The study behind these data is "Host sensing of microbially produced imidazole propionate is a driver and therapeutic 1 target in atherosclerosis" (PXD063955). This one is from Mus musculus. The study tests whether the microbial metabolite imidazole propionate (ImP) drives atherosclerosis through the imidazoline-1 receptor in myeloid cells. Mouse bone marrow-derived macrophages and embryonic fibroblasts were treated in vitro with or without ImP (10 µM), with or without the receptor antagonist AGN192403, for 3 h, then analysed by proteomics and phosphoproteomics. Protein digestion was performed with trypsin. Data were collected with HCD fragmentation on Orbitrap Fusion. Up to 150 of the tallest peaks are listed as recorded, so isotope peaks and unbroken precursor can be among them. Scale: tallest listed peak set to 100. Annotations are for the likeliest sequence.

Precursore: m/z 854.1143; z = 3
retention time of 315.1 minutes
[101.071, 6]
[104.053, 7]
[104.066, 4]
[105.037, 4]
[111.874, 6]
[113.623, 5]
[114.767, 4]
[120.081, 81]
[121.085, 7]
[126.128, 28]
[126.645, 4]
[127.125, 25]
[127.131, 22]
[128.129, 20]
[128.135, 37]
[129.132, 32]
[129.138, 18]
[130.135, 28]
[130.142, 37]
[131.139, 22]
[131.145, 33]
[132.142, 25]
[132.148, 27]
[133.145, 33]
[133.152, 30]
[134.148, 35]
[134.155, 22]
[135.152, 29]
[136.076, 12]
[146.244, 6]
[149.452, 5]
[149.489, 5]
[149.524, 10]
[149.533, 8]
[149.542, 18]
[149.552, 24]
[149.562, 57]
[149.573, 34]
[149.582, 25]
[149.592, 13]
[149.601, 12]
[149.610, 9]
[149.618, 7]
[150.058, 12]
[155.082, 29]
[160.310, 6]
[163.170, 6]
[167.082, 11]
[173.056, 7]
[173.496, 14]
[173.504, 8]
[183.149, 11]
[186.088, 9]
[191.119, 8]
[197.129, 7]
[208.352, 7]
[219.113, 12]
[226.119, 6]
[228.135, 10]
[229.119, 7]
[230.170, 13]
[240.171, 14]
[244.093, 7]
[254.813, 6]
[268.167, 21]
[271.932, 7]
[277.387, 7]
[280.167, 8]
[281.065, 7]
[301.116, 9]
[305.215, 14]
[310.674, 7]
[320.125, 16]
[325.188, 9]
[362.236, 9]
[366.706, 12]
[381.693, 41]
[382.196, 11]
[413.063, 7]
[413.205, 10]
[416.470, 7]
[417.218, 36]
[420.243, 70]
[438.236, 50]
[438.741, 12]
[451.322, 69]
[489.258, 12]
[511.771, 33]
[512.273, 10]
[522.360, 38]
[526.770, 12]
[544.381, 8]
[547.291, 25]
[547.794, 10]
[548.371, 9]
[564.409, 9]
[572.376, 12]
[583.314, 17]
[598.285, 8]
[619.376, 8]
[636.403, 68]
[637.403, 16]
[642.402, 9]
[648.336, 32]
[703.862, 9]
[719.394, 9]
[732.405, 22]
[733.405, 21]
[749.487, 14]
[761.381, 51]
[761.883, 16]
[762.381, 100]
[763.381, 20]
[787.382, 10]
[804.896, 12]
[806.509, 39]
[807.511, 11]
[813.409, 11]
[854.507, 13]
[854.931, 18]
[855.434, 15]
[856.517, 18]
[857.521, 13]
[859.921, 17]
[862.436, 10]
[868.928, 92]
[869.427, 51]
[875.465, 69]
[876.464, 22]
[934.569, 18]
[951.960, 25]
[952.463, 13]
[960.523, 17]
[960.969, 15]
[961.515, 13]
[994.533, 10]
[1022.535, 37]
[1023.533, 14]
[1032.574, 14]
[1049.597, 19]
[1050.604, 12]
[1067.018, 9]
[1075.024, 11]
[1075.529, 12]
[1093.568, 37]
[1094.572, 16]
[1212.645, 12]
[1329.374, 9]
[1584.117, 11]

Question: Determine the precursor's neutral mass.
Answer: In daltons, 2559.321, from (m/z − 1.00728) × 3.

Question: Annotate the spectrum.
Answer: 762.381: b4, 120.081: F immonium, 420.243: b1, 875.465: b5, 451.322: y1, 636.403: y3, 806.509: y5, 522.360: y2, 1022.535: b6, 128.135: reporter ion, 130.142: reporter ion, 1093.568: b7, 134.148: reporter ion, 131.145: reporter ion, 133.145: reporter ion, 648.336: b3, 129.132: reporter ion, 133.152: reporter ion, 135.152: reporter ion, 130.135: reporter ion, 126.128: reporter ion, 132.148: reporter ion, 127.125: reporter ion, 132.142: reporter ion, 876.464: b5 M+1, 131.139: reporter ion, 134.155: reporter ion, 127.131: reporter ion, 763.381: b4 M+1, 128.129: reporter ion, 1049.597: y8, 934.569: y7, 129.138: reporter ion, 637.403: y3 M+1, 1094.572: b7 M+1, 320.125: internal FGD, 305.215: cleaved tag, 1032.574: y8-17, 749.487: y4, 1023.533: b6 M+1, 1050.604: y8 M+1, 807.511: y5 M+1, 994.533: a6, 186.088: internal GAG, 301.116: internal DGAG, 619.376: y3-17, 121.085: F immonium M+1, 104.053: M immonium, 244.093: internal DGA

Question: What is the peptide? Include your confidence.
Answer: {"(+304.21)-DPMNLFAFGDVDGAGINAK(+304.21)": 0.99}